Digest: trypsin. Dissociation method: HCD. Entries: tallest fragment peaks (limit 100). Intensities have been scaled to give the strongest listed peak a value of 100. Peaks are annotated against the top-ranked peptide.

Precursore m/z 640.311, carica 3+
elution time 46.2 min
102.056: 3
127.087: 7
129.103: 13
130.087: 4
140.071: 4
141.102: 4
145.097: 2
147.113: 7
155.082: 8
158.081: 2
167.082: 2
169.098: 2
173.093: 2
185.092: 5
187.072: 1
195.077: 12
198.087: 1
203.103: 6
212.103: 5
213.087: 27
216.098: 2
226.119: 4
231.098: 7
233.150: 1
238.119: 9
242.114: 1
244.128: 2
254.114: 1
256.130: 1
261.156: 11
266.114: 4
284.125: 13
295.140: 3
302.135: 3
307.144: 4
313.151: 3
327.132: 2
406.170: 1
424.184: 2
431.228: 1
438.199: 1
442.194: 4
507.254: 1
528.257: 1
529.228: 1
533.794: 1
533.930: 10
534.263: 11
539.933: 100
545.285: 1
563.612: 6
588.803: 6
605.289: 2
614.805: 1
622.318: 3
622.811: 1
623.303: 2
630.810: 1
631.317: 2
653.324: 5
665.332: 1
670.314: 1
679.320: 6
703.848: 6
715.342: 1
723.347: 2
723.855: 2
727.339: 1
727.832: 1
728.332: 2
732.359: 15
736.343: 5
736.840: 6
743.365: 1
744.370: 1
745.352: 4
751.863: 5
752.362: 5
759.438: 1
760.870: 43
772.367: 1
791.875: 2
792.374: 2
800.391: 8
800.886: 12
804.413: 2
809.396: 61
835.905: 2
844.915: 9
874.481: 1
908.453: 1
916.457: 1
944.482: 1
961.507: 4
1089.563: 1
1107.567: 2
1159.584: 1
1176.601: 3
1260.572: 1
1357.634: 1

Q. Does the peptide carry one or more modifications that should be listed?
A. No, nothing to report.

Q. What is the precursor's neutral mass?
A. M = (m/z − 1.00728) × 3 = 1917.911 Da.

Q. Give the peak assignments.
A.
y1	147.113
y2	261.156
y5	605.289
y7	874.481
y8	961.507
y9	1089.563
y9 2+	545.285
y10	1176.601
y10 2+	588.803
y11 2+	653.324
y12 2+	703.848
y13 2+	732.359
y14 2+	760.870
y15 2+	809.396
y15 3+	539.933
y16 2+	844.915
y16 3+	563.612
b2	231.098
b3	302.135
y1-H2O	129.103
y1-NH3	130.087
y2-NH3	244.128
y6-NH3	744.370
y8-NH3	944.482
y13-H2O 2+	723.347
y14-H2O 2+	751.863
y14-NH3 2+	752.362
y15-H2O 2+	800.391
y15-NH3 2+	800.886
y16-H2O 2+	835.905
b2-H2O	213.087
b3-H2O	284.125
b5-H2O	438.199
a1	102.056
a2	203.103
internal-PG-CO	127.087
internal-AP-CO	141.102
internal-TA-CO	145.097
internal-PG	155.082
internal-AP	169.098
internal-TA	173.093
internal-SQ-H2O	198.087
internal-PGG	212.103
internal-SQ	216.098
internal-APG	226.119
internal-PGGT	313.151
internal-PGGTE	442.194
internal-PGGTES	529.228
y13-H2O 2+ M+1	723.855

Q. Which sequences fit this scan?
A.
  ETAPGGTESQSLRTNENK (confident)